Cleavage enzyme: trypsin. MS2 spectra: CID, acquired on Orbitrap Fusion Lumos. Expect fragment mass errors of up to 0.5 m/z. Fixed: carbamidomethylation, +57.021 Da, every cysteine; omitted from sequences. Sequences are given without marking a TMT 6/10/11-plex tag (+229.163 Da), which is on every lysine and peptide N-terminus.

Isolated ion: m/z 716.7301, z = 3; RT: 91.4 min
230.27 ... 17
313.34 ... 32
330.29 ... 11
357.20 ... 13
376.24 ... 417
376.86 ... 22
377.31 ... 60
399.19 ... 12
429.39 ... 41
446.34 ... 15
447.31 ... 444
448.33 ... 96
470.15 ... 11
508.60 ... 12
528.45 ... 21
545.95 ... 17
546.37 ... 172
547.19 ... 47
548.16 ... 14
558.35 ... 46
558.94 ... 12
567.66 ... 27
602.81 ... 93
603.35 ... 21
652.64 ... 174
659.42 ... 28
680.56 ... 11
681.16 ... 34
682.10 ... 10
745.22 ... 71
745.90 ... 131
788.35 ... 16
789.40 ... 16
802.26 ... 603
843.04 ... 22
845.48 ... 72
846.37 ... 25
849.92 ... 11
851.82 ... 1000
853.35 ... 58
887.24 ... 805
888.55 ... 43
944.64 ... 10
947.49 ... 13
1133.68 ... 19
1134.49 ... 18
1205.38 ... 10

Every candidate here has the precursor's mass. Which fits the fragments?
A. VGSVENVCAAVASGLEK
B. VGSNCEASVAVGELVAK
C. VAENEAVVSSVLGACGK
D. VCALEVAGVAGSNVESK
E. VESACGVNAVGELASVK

B, peptide VGSNCEASVAVGELVAK.

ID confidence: very high
Annotation: 376.24 -> y1; 447.31 -> y2; 448.33 -> y2 M+1; 528.45 -> y3-18; 546.37 -> y3; 547.19 -> y3 M+1; 602.81 -> b10^2; 652.64 -> b11^2; 659.42 -> y4; 745.22 -> b13^2; 802.26 -> b14^2; 845.48 -> y6; 846.37 -> y6 M+1; 851.82 -> b15^2; 887.24 -> b16^2